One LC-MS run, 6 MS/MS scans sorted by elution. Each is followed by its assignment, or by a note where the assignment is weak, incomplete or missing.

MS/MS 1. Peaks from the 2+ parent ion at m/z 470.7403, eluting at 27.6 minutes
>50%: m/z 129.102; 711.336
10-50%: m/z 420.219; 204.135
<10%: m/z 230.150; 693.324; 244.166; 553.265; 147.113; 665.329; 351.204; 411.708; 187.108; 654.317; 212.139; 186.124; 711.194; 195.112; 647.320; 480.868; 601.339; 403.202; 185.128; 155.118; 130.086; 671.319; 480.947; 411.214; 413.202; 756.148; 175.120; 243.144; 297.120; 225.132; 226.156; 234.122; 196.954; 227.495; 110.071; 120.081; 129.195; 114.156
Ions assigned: 147.113 (y1), 204.135 (y2), 351.204 (y3), 553.265 (y5), 654.317 (y6), 711.336 (y7), 420.219 (y8++), 230.150 (b2), 129.102 (y1-H2O), 130.086 (y1-NH3), 186.124 (y2-H2O), 187.108 (y2-NH3), 693.324 (y7-H2O), 411.214 (y8-H2O++), 411.708 (y8-NH3++), 212.139 (b2-H2O), 120.081 (imm(F))
Top candidate: TKGTS[+27.9949]SFGK - 45%; or TKGTSS[+27.9949]FGK - 45%

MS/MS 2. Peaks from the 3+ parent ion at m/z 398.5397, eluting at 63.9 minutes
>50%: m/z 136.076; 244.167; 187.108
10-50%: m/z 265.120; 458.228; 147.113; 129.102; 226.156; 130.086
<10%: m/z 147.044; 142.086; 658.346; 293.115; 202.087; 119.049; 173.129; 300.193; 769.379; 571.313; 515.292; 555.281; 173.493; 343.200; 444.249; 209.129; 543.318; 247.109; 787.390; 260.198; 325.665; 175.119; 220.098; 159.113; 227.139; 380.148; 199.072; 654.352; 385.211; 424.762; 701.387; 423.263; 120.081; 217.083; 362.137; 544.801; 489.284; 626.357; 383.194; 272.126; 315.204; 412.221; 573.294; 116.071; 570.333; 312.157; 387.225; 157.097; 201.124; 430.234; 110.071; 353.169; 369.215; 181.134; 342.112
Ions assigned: 147.113 (y1), 244.167 (y2), 701.387 (y6), 293.115 (b2), 380.148 (b3), 129.102 (y1-H2O), 130.086 (y1-NH3), 226.156 (y2-H2O), 227.139 (y2-NH3), 362.137 (b3-H2O), 265.120 (a2), 157.097 (int. GV), 173.129 (int. SL-CO), 199.072 (int. ES-H2O), 201.124 (int. SL), 217.083 (int. ES), 272.126 (int. GVD), 300.193 (int. LK[+58.0055]), 312.157 (int. VDP), 343.200 (int. K[+58.0055]GV), 369.215 (int. SLK[+58.0055]-H2O), 387.225 (int. SLK[+58.0055]), 444.249 (int. SLK[+58.0055]G), 458.228 (int. K[+58.0055]GVD), 136.076 (imm(Y))
Top candidate: YESLK[+58.0055]GVDPK - 35%

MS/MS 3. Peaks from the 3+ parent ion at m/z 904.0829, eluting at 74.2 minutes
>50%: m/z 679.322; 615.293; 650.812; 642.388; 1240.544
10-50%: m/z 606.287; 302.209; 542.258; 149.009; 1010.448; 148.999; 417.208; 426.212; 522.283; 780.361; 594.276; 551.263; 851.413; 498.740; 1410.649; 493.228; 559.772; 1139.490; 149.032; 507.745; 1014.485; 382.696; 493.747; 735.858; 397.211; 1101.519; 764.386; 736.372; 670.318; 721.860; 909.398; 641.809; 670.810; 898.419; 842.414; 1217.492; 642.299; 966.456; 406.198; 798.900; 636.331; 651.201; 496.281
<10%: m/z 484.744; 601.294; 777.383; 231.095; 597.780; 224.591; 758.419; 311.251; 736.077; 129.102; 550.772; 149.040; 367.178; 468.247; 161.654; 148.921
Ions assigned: 406.198 (y4), 493.228 (y5), 594.276 (y6), 780.361 (y7), 909.398 (y8), 1010.448 (y9), 1139.490 (y10), 1240.544 (y11), 1410.649 (y13), 522.283 (b4), 636.331 (b5), 764.386 (b6), 382.696 (b6++), 851.413 (b7), 426.212 (b7++), 1014.485 (b8), 507.745 (b8++), 1101.519 (b9), 551.263 (b9++), 615.293 (b10++), 650.812 (b11++), 679.322 (b12++), 735.858 (b13++), 129.102 (y1-H2O), 417.208 (b7-H2O++), 498.740 (b8-H2O++), 542.258 (b9-H2O++), 606.287 (b10-H2O++), 641.809 (b11-H2O++), 642.299 (b11-NH3++), 670.318 (b12-H2O++), 670.810 (b12-NH3++), 777.383 (b14-H2O++), 898.419 (p-NH3+++)
Top candidate: RVEHNQSYSQAGITETEWTSGS[+27.9949]SK - 40%; or RVEHNQSYSQAGITETEWTSGSS[+27.9949]K - 40%

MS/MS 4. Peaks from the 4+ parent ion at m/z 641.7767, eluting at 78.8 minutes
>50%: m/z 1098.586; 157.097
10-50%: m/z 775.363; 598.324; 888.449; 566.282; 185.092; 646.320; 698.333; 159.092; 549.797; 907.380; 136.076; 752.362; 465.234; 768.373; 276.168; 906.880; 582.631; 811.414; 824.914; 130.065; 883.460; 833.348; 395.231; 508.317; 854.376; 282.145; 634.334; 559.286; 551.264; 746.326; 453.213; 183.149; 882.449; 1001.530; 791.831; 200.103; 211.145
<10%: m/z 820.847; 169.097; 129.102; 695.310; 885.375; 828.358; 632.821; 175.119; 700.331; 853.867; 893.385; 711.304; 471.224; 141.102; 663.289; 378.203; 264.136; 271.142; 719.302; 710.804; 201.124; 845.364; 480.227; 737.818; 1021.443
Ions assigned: 378.203 (y4), 465.234 (y5), 566.282 (y6), 752.362 (y7), 710.804 (y13++), 746.326 (y14++), 853.867 (y16++), 480.227 (b4), 695.310 (b6), 791.831 (b14++), 906.880 (b16++), 129.102 (y1-H2O), 737.818 (y14-NH3++), 845.364 (y16-NH3++), 833.348 (b15-H2O++), 201.124 (a2), 136.076 (imm(Y)), 159.092 (imm(W)), 711.304 (y13++ isotope), 907.380 (b16++ isotope)
Top candidate: VEHNQSYSQAGITETEWTSGSSK with a calcium ion in place of two protons (+37.947 Da); the site is not settled - 40%

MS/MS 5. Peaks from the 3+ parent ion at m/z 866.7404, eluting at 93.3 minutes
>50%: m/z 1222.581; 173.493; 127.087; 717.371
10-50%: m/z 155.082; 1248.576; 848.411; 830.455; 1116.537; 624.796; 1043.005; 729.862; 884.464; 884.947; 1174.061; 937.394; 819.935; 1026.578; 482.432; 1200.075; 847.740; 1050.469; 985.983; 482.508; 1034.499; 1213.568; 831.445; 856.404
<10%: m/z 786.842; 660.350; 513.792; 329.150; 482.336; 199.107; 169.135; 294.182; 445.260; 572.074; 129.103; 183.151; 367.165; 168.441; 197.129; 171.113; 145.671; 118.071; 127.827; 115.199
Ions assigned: 445.260 (y5), 660.350 (y8), 717.371 (y9), 830.455 (y10), 1026.578 (y12), 513.792 (y12++), 819.935 (y17++), 884.464 (y18++), 1043.005 (y21++), 1116.537 (y22++), 1174.061 (y23++), 1222.581 (y24++), 847.740 (y25+++), 155.082 (b2), 367.165 (b4), 786.842 (b14++), 1034.499 (y21-NH3++), 1213.568 (y24-H2O++), 127.087 (a2), 169.135 (int. PV-CO), 171.113 (int. LG), 197.129 (int. PV), 199.107 (int. PT)
Top candidate: GPPDFS[+27.9949]SDEEREPTPVLGSGAAAAGR - 20%; or GPPDFSS[+27.9949]DEEREPTPVLGSGAAAAGR - 20%

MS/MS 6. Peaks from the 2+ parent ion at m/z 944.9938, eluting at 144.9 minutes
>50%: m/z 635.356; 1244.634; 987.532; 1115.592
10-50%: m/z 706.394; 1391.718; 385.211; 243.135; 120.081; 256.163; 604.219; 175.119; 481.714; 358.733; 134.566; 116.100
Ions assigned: 175.119 (y1), 635.356 (y5), 706.394 (y6), 987.532 (y9), 1115.592 (y10), 1244.634 (y11), 1391.718 (y12), 385.211 (b4), 243.135 (int. LE), 120.081 (imm(F))
Top candidate: AALELFEQE[-18.0106]GLAPYLSR - 85%
Mass error: -0.0 ppm | Intensity explained: 82% | Stretches of unproven order: A1-E4, E9-L11, P13-S16

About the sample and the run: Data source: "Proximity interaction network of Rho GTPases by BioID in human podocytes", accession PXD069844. Taxon: Homo sapiens. Doxycycline-induced BirA-Rho GTPase, 50 uM biotin 16 h, RIPA lysis, streptavidin pulldown, gel stacking band, trypsin digestion, nanoLC 3 h gradient, Orbitrap Fusion HCD, Mascot search. Proteolytic enzyme: trypsin. The mass spectrometer was Orbitrap Fusion.